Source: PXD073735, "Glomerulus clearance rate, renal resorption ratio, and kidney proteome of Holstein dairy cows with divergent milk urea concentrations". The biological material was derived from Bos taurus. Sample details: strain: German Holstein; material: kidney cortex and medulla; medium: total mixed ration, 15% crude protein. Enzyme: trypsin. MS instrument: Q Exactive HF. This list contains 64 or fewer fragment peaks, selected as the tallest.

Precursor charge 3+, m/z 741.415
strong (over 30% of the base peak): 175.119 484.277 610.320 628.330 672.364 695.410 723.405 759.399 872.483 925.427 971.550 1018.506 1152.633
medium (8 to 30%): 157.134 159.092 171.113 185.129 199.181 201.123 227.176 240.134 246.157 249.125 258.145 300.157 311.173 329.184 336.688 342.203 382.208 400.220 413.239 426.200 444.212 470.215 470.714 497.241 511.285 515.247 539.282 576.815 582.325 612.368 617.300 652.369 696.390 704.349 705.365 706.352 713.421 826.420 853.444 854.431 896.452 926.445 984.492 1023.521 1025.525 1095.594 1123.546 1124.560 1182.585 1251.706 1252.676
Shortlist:
1. LLSKPQDALEGVVLSPSLEAR: 90%
Elemental formula: C98H168N26O32
Matched intensity: 33%
Cleavages seen: 9 of 20
Observed mass: 2221.223 Da
Residues whose order the peaks leave open: S3-E10, P16-E19
Explained peaks:
175.119	y1
199.181	a2
227.176	b2
246.157	y2
300.157	int. DAL
336.688	y6 2+
576.815	b11 2+
672.364	y6
759.399	y7
872.483	y8
971.550	y9
1095.594	b10
1152.633	b11
1251.706	b12